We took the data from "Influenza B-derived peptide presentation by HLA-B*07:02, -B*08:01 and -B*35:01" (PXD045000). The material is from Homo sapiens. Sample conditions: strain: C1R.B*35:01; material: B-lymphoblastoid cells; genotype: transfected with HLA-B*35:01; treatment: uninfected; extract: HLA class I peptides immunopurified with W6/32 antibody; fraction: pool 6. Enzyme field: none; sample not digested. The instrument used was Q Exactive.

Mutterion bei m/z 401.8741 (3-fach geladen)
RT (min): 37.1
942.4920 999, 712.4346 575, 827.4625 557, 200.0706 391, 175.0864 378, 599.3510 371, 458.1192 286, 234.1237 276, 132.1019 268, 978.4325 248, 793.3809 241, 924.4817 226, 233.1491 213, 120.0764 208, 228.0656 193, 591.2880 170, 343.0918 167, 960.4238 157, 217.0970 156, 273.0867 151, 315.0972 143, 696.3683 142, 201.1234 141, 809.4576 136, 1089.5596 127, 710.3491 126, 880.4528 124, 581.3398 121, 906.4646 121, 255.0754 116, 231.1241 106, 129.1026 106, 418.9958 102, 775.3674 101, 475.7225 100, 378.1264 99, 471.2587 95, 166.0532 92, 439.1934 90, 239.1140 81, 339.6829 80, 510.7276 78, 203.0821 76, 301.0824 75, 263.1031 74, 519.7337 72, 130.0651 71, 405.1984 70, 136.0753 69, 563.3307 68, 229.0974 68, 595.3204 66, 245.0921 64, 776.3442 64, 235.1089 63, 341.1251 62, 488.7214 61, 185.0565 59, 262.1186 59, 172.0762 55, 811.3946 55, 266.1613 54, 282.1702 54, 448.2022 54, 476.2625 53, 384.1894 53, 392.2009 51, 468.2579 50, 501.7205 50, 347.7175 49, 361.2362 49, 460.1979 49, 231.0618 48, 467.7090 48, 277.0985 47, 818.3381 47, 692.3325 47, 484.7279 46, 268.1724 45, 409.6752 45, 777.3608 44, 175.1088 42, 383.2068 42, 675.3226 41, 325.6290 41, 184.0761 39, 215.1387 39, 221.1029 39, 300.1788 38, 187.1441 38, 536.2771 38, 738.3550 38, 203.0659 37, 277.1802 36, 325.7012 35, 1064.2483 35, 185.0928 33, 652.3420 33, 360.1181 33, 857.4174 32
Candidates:
  NFDDIKHTTL | 99%
Modified residues: none | Bonds covered: 8 of 9 | Organism: Homo sapiens | Order not fixed by the main ion series: H7-T8
Peak annotations:
- 132.1019: y1
- 215.1387: y2-H2O
- 233.1491: y2
- 234.1237: a2
- 245.0921: b2-NH3
- 262.1186: b2
- 300.1788: y5 2+
- 347.7175: y6-H2O 2+
- 360.1181: b3-NH3
- 378.1264: internal-FDD
- 468.2579: internal-KHTT
- 471.2587: y4
- 536.2771: y9-H2O 2+
- 581.3398: y5-H2O
- 599.3510: y5
- 712.4346: y6
- 809.4576: y7-H2O
- 827.4625: y7
- 924.4817: y8-H2O
- 942.4920: y8
- 1089.5596: y9